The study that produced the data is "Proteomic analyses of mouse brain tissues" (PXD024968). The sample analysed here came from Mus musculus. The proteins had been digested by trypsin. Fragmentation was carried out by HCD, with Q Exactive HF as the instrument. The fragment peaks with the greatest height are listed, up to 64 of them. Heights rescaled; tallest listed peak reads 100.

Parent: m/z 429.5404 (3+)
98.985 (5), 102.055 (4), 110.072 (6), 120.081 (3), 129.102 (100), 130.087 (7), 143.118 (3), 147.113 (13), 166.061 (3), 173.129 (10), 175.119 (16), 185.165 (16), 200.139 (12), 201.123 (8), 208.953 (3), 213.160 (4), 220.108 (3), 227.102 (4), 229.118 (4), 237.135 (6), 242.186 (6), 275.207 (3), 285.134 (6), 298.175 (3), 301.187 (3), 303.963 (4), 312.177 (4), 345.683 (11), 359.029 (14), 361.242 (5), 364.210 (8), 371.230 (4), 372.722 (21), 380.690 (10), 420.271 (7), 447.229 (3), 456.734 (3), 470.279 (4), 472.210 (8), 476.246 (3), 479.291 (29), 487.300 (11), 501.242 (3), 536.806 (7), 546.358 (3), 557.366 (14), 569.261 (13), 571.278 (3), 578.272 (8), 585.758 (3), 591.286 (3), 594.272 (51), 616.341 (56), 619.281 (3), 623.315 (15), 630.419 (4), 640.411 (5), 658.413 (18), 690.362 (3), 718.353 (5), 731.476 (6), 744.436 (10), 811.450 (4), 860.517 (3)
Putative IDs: {"VGEREFPC[Carbamidomethyl]HR": "confident, 99%"}
Modifications: carbamidomethylation on C8
Calculated mass: 1285.5986 Da
Intensity explained: 36%
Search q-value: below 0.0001
From protein: Kelch-like protein 40 (Klhl40, Q9D783)
Location: 39-48
Organism: Mus musculus
Residues whose order the peaks leave open: G2-E3, R4-E5
Explained peaks: 102.055 Imm-E, 110.072 Imm-H, 120.081 Imm-F, 129.102 a2, 175.119 y1, 285.134 y4^2+, 312.177 y2, 472.210 y3, 501.242 y7^2+, 569.261 y4, 571.278 b5, 585.758 y9-NH3^2+, 594.272 y9^2+, 690.362 a6, 718.353 b6